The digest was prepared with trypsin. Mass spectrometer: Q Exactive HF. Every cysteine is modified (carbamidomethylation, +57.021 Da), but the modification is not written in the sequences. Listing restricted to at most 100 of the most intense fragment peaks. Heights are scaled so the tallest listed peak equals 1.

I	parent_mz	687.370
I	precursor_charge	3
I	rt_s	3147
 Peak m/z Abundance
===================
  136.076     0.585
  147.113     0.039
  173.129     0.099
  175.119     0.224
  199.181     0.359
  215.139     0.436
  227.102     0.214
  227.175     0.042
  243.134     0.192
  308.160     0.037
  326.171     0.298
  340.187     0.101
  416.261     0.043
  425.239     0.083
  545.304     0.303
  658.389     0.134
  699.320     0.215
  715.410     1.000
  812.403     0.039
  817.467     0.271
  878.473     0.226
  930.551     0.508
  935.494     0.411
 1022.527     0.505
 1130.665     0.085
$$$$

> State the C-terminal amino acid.
R, arginine.

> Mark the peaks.
175.12	y1 +R
416.26	y3 +QL
545.30	y4 +E
658.39	y5 +L
715.41	y6 +G
878.47	y7 +Y
935.49	y8 +G
1022.53	y9 +S
227.18	b2 +IL
199.18	a2
215.14	int LT
227.10	int PE
243.13	int EL
340.19	int LPE
699.32	int PELTEE
136.08	immonium Y

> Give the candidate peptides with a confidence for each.
ILPELTEELSGYGLEQLR - 99%

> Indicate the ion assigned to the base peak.
Assignment for m/z 715.410: y6, i.e. the last 6 residues (GLEQLR), charge 1+.